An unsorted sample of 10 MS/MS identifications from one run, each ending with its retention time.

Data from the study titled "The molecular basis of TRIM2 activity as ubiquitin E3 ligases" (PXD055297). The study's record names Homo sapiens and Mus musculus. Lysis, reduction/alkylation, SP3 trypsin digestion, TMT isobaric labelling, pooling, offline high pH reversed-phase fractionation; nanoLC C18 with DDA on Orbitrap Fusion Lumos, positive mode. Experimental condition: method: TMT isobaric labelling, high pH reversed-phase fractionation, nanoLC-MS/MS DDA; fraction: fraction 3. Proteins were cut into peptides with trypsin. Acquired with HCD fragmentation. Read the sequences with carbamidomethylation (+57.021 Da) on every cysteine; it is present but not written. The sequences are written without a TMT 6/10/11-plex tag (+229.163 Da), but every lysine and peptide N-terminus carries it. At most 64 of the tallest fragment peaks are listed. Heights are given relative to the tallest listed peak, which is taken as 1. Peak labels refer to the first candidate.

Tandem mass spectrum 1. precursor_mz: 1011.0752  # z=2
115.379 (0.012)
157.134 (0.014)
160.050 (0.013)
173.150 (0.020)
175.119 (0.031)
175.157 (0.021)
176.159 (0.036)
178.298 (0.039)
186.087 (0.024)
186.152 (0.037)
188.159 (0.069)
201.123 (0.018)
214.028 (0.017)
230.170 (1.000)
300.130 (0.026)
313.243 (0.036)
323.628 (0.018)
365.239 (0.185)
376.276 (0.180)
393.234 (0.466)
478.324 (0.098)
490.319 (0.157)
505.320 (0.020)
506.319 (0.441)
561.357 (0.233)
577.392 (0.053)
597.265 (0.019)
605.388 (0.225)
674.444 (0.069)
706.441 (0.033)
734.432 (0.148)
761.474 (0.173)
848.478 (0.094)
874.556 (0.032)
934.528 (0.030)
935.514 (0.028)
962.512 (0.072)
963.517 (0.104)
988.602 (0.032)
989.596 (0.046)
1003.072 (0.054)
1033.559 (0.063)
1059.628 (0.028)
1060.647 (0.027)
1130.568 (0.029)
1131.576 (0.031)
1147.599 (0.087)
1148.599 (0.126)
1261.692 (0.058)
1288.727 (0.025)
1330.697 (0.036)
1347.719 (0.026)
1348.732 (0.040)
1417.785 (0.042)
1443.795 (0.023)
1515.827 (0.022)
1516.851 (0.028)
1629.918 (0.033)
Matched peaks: {"y1": 376.28, "y2": 490.32, "y3": 561.36, "y4": 674.44, "y5": 761.47, "y6": 874.56, "y7": 988.60, "y8": 1059.63, "y12": 1515.83, "b1": 393.23, "b2": 506.32, "b3": 605.39, "b4": 734.43, "b5": 848.48, "b6": 962.51, "b7": 1033.56, "b8": 1147.60, "b10": 1347.72, "b8-NH3": 1130.57, "b10-NH3": 1330.70, "a1": 365.24, "a2": 478.32, "a3": 577.39, "a6": 934.53, "int. NA": 186.09, "int. IS": 201.12, "int. NNA": 300.13, "intact tag": 230.17, "b8-NH3 M+1": 1131.58, "b10 M+1": 1348.73}
ID: YLVENNANISIANK (high)
Elution time: 62.9 minutes

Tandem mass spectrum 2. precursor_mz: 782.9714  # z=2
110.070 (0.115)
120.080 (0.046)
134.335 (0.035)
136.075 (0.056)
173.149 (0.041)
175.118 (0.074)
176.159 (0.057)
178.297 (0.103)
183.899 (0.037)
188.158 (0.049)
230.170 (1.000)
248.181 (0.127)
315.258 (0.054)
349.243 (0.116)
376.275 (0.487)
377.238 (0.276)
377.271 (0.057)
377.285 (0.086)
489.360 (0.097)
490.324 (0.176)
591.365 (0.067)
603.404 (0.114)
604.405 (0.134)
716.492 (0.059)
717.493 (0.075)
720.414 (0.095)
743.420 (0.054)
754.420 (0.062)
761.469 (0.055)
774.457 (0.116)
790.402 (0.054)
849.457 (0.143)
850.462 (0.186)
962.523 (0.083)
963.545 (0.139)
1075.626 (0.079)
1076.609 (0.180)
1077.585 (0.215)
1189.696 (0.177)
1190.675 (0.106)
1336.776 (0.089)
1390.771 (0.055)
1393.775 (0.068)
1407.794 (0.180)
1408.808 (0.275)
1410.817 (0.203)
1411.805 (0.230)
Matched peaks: {"y1": 376.28, "y2": 489.36, "y3": 603.40, "y4": 716.49, "y7": 1075.63, "b1": 377.24, "b2": 490.32, "b3": 591.37, "b4": 720.41, "b5": 849.46, "b6": 962.52, "a1": 349.24, "p-NH3++": 774.46, "imm(F)": 120.08, "intact tag": 230.17}
ID: FLTEEINIK (high)
Elution time: 80.0 minutes

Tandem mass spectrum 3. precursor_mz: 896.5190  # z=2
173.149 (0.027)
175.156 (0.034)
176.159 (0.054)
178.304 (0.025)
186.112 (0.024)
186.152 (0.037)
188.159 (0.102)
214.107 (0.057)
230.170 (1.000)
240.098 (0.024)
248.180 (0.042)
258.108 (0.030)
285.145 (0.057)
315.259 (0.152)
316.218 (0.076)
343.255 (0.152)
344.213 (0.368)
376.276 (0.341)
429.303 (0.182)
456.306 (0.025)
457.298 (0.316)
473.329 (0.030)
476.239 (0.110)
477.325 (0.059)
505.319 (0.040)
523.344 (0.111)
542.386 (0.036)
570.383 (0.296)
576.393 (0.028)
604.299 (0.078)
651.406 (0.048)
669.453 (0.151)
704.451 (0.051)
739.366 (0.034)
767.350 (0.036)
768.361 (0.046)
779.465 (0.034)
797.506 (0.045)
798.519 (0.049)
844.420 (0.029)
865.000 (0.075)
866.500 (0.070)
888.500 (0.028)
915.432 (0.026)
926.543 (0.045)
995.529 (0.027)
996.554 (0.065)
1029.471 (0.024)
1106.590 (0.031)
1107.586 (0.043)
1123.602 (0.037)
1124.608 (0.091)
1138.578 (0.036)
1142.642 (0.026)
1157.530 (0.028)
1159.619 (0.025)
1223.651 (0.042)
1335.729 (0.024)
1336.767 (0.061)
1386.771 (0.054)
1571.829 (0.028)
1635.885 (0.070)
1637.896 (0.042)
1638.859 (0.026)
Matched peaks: {"y1": 376.28, "y2": 523.34, "y3": 651.41, "y4": 779.47, "y5": 866.50, "y6": 995.53, "y7": 1123.60, "y9": 1335.73, "b1": 344.21, "b2": 457.30, "b3": 570.38, "b4": 669.45, "b5": 797.51, "b6": 926.54, "b7-NH3": 996.55, "b8-NH3": 1124.61, "a1": 316.22, "a2": 429.30, "a3": 542.39, "int. QE-H2O": 240.10, "int. QE": 258.11, "intact tag": 230.17}
ID: NILVQESQQFK (high)
Elution time: 64.5 minutes

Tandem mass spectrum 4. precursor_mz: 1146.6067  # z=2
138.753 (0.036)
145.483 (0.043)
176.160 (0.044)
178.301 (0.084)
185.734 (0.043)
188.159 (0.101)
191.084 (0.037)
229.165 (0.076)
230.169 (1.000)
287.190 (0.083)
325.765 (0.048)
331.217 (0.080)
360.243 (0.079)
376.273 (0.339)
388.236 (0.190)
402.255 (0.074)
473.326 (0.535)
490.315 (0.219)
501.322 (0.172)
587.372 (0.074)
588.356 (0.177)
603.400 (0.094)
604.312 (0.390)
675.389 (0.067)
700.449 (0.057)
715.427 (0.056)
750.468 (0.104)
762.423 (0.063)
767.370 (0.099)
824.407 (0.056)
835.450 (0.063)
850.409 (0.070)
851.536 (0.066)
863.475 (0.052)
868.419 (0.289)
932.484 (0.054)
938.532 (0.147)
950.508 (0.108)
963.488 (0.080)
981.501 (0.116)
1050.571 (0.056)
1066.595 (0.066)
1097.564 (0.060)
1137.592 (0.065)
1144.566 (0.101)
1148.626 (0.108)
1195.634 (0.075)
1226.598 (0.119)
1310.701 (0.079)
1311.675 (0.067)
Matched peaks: {"y1": 376.27, "y2": 490.32, "y3": 603.40, "y4": 750.47, "y6": 938.53, "y7": 1066.60, "y8": 1195.63, "b1": 287.19, "b2": 388.24, "b3": 501.32, "b4": 588.36, "b5": 675.39, "b6": 762.42, "b7": 863.48, "b8": 950.51, "b9": 1097.56, "b10": 1226.60, "b8-H2O": 932.48, "a2": 360.24, "a3": 473.33, "p-H2O++": 1137.59, "intact tag": 230.17}
ID: GTLSSSTSFEQSTFLNK (high)
Elution time: 68.8 minutes

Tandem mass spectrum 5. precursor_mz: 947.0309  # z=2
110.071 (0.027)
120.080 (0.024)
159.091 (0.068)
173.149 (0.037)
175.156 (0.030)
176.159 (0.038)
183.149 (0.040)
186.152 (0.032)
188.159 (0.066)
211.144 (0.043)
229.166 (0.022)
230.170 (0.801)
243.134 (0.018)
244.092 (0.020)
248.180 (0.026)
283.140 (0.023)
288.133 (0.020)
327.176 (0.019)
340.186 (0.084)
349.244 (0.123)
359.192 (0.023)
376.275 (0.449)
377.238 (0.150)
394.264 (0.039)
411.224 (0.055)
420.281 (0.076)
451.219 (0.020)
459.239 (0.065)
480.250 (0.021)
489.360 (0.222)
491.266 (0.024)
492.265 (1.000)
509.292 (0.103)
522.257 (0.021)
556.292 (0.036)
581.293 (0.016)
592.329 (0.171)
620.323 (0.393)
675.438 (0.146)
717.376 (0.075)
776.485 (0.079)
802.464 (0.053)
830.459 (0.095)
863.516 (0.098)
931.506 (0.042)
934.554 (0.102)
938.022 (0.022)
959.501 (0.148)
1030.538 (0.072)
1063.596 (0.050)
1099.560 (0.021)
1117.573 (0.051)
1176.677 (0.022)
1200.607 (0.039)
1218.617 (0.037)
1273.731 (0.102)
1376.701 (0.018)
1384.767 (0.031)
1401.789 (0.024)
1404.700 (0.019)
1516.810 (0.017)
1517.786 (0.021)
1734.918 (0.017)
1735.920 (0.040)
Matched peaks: {"y1": 376.28, "y2": 489.36, "y3": 675.44, "y4": 776.49, "y5": 863.52, "y6": 934.55, "y7": 1063.60, "y8": 1176.68, "y9": 1273.73, "y10": 1401.79, "y11": 1516.81, "b1": 377.24, "b2": 492.27, "b3": 620.32, "b4": 717.38, "b5": 830.46, "b6": 959.50, "b7": 1030.54, "b8": 1117.57, "b9": 1218.62, "b10": 1404.70, "b11": 1517.79, "y10-NH3": 1384.77, "b8-H2O": 1099.56, "b9-H2O": 1200.61, "a1": 349.24, "a3": 592.33, "a5": 802.46, "a6": 931.51, "a10": 1376.70, "p-H2O++": 938.02, "int. PL-CO": 183.15, "int. PL": 211.14, "int. LE": 243.13, "int. DQ": 244.09, "int. TW": 288.13, "int. PLE": 340.19, "int. PLEA": 411.22, "imm(F)": 120.08, "imm(W)": 159.09, "intact tag": 230.17}
ID: FDQPLEASTWLK (high)
Elution time: 85.6 minutes

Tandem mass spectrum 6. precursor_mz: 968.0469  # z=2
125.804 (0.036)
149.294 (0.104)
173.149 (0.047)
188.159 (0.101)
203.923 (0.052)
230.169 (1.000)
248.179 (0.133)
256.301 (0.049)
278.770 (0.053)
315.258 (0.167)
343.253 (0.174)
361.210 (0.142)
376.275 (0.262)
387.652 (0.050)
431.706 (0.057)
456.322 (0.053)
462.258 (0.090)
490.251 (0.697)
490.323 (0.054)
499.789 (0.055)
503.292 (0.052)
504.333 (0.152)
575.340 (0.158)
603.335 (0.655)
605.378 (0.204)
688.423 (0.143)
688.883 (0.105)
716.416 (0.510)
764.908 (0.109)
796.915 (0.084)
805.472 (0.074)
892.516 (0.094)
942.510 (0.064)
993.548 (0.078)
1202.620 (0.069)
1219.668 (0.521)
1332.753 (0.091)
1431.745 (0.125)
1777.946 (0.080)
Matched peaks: {"y1": 376.28, "y2": 504.33, "y3": 605.38, "y6": 892.52, "y9": 1219.67, "y10": 1332.75, "b1": 361.21, "b2": 490.25, "b3": 603.34, "b4": 716.42, "b6": 942.51, "b11": 1431.75, "a2": 462.26, "a3": 575.34, "a4": 688.42, "intact tag": 230.17}
ID: MELLPETSSLTQK (high)
Elution time: 74.9 minutes

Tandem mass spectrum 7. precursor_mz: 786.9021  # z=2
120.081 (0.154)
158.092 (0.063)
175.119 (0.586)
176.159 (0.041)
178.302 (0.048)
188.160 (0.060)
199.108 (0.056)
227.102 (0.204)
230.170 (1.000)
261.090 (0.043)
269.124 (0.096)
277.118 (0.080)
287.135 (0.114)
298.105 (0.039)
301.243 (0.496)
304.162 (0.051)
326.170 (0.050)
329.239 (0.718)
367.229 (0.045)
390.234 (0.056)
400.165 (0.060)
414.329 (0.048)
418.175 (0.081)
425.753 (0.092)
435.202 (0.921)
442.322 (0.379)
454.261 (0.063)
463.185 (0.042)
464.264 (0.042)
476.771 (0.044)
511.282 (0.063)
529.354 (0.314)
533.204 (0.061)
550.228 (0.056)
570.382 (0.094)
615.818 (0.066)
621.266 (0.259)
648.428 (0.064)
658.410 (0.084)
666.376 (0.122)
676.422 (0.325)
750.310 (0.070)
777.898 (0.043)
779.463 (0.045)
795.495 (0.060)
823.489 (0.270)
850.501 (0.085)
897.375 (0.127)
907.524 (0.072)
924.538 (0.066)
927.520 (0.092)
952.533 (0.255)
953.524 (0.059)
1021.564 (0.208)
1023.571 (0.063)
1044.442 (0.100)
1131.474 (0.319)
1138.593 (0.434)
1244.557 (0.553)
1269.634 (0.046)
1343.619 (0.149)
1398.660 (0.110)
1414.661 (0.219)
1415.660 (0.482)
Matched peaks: {"y1": 175.12, "y2": 304.16, "y3": 435.20, "y4": 550.23, "y5": 621.27, "y6": 750.31, "y7": 897.38, "y8": 1044.44, "y9": 1131.47, "y10": 1244.56, "b1": 329.24, "b2": 442.32, "b3": 529.35, "b4": 676.42, "b5": 823.49, "b6": 952.53, "b7": 1023.57, "b8": 1138.59, "b9": 1269.63, "y1-NH3": 158.09, "y2-NH3": 287.14, "y3-NH3": 418.18, "y4-NH3": 533.20, "b4-H2O": 658.41, "a1": 301.24, "a2": 414.33, "a4": 648.43, "a5": 795.50, "a6": 924.54, "p-H2O++": 777.90, "int. ME": 261.09, "int. FE": 277.12, "int. FEAD": 463.19, "imm(F)": 120.08, "intact tag": 230.17}
ID: VLSFFEADMER (high)
Elution time: 87.0 minutes

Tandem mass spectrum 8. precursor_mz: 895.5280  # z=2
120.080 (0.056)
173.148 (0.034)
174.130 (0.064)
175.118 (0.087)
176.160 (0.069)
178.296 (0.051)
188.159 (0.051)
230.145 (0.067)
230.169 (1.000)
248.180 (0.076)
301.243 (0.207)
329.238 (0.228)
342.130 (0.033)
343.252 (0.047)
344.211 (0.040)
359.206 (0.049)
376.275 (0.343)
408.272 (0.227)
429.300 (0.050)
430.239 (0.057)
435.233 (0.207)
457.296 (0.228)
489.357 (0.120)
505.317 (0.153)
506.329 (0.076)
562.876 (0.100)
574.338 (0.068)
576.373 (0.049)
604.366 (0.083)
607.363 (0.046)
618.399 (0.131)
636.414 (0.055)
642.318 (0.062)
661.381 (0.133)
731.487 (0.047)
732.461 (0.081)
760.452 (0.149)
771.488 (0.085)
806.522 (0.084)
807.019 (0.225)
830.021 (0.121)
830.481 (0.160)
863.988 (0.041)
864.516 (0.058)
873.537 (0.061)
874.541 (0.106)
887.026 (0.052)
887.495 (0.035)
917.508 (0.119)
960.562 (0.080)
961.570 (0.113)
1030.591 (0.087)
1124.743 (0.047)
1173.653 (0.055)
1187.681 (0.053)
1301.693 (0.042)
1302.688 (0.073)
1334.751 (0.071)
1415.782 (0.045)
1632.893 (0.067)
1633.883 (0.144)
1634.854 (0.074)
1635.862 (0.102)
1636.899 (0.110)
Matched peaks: {"y1": 376.28, "y2": 489.36, "y3": 618.40, "y5": 830.48, "y6": 917.51, "y7": 1030.59, "b1": 329.24, "b2": 457.30, "b3": 604.37, "b4": 661.38, "b5": 760.45, "b6": 873.54, "b7": 960.56, "b10": 1301.69, "a1": 301.24, "a2": 429.30, "a3": 576.37, "a5": 732.46, "int. PDE": 342.13, "imm(F)": 120.08, "intact tag": 230.17}
ID: VQFGVLSPDELK (high)
Elution time: 82.4 minutes

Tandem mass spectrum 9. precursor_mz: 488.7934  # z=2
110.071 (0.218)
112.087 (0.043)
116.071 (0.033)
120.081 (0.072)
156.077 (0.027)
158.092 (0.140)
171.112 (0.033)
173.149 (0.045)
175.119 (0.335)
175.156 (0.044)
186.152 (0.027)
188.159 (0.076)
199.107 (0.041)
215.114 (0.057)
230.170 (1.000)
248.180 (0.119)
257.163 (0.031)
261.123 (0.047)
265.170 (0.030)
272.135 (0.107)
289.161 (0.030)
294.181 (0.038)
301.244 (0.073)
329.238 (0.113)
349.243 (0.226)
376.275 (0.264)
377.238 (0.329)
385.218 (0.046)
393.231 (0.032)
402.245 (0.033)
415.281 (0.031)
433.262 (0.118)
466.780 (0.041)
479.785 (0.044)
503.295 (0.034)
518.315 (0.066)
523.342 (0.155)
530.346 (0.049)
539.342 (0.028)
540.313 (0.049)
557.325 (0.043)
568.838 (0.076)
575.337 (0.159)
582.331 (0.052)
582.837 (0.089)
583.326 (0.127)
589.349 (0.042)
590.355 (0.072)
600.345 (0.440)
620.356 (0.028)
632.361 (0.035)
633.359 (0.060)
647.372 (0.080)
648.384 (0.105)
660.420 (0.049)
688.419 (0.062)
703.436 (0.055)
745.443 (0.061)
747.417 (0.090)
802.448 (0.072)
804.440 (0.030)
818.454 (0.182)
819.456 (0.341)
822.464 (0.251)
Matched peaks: {"y1": 175.12, "y3": 289.16, "y4": 402.25, "y5": 503.30, "y6": 600.35, "b1": 377.24, "b3": 575.34, "b4": 688.42, "b5": 745.44, "y1-NH3": 158.09, "y2-NH3": 215.11, "y3-NH3": 272.14, "y4-NH3": 385.22, "y6-H2O": 582.33, "b3-H2O": 557.33, "a1": 349.24, "p-H2O++": 479.79, "imm(R-NH3)": 112.09, "imm(F)": 120.08, "intact tag": 230.17}
ID: FPTLGGR (high)
Elution time: 50.9 minutes

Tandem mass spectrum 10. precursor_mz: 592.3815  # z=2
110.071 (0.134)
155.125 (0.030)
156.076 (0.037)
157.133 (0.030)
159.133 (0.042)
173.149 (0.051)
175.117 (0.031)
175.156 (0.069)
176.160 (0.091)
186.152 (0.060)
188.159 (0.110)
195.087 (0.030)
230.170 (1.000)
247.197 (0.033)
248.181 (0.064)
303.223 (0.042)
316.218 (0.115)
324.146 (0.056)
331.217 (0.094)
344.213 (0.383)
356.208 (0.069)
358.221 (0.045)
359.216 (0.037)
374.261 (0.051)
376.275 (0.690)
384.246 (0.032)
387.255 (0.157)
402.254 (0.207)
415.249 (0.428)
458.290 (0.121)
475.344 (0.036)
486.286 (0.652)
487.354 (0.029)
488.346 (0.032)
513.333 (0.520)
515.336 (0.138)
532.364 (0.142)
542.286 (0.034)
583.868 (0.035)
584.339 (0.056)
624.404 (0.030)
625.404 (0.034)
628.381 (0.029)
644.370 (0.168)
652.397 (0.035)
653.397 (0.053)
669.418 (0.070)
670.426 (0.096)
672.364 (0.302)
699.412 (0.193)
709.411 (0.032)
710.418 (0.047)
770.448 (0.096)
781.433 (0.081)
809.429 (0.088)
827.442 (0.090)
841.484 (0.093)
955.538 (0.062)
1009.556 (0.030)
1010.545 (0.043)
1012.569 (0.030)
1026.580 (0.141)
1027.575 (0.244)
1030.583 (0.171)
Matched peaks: {"y1": 376.28, "y2": 475.34, "y3": 532.36, "y4": 669.42, "b1": 331.22, "b2": 402.25, "b3": 515.34, "b4": 652.40, "b5": 709.41, "b2-H2O": 384.25, "a1": 303.22, "a2": 374.26, "a4": 624.40, "p-NH3++": 583.87, "imm(H)": 110.07, "intact tag": 230.17}
ID: TALHGVK (high)
Elution time: 24.1 minutes